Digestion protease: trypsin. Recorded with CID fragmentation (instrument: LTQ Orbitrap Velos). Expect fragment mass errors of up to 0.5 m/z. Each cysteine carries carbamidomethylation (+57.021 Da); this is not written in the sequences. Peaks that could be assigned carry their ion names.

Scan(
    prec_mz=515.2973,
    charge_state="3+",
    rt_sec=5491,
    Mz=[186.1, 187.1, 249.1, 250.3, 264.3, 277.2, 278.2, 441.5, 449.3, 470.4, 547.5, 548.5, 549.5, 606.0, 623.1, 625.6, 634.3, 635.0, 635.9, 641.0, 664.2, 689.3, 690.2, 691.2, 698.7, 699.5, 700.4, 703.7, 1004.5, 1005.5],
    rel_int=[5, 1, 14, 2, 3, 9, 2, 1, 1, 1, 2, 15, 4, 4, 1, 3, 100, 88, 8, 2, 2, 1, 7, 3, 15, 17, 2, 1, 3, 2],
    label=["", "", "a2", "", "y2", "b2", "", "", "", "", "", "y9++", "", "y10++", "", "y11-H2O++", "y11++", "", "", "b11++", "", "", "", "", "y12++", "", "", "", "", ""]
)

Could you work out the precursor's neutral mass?
1542.870 Da, where the mass equals 3 times (m/z − 1.00728).

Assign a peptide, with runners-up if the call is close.
FEGDTLVNR(+6.02)IELK(+4.03) (near certain)